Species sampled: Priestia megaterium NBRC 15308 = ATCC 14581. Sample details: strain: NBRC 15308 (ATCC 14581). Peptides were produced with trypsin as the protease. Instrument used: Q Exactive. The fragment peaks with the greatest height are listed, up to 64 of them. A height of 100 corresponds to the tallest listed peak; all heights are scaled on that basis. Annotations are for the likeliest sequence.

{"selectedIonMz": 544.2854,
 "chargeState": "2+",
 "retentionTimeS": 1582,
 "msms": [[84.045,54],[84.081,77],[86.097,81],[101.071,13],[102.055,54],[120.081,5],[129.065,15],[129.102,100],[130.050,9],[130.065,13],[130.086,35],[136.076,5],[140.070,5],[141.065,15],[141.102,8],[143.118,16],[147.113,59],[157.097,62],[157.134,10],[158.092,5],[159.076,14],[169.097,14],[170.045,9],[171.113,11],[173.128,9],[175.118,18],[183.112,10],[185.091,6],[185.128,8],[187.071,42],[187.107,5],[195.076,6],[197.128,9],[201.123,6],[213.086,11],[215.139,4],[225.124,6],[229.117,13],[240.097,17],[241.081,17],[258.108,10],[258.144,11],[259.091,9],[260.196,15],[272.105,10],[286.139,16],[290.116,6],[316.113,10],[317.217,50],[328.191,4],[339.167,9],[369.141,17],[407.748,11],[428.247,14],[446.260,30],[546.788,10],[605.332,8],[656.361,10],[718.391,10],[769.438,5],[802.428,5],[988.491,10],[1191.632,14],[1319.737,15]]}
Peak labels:
147.113,y1
260.196,y2
317.217,y3
446.260,y4
802.428,y7
988.491,y9
157.097,b2
286.139,b3
130.086,y1-NH3
428.247,y4-H2O
656.361,y6-NH3
328.191,y6-H2O^2
129.102,a2
258.144,a3
143.118,int GL-CO
159.076,int GE-CO
171.113,int GL
187.071,int GE
201.123,int VE-CO
229.117,int VE
240.097,int EQ-H2O
241.081,int EE-H2O
258.108,int EQ
259.091,int EE
316.113,int GEE
84.045,immonium E-H2O
84.081,immonium K-NH3
86.097,immonium L/I
101.071,immonium Q
102.055,immonium E
Call: VGEEQVEGLK (0.99)
PTMs: none
Error: +0.5 ppm
Backbone bonds with an ion: 7 of 9
Protein: Methyl-accepting chemotaxis (MCP) signaling domain protein (BG04_5905, A0A0B6AYH7)
Position in protein: 471-480
Protein's organism: Priestia megaterium
Measured neutral mass: 1086.556 Da